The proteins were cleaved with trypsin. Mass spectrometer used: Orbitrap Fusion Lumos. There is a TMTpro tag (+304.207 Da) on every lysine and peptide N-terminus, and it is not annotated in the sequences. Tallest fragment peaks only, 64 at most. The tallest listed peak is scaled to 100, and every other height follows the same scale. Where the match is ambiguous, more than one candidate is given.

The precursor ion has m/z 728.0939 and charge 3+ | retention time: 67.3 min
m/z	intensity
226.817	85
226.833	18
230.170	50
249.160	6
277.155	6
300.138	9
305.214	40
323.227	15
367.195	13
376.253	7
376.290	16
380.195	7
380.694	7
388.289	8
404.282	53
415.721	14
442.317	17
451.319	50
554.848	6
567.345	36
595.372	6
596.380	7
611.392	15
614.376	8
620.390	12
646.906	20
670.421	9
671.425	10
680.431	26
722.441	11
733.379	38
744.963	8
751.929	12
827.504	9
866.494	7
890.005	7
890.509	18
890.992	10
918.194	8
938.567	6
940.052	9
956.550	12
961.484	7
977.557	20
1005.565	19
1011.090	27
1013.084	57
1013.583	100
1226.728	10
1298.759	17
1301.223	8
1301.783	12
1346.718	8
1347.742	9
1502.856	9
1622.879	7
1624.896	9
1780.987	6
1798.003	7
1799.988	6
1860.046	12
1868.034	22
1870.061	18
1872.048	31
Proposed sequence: VYIFENGGDKK
Confidence in the match: confident
Modifications: only the fixed ones
Formula: C82[13C]21H163N17[15N]6O27
Precursor mass error: -0.8 ppm
Matched intensity: 26%
Bonds covered: 7 of 10
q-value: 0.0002
Stretches of unproven order: N6-D9
Peak labels: 305.214 [whole tag] | 376.290 [a(1)] | 404.282 [b(1)] | 442.317 [y(2)^2] | 451.319 [y(1)] | 567.345 [b(2)] | 680.431 [b(3)] | 751.929 [y(8)^2] | 827.504 [b(4)] | 866.494 [b(10)^2] | 890.005 [y(10)^2] | 956.550 [b(5)] | 1226.728 [y(6)] | 1502.856 [y(8)]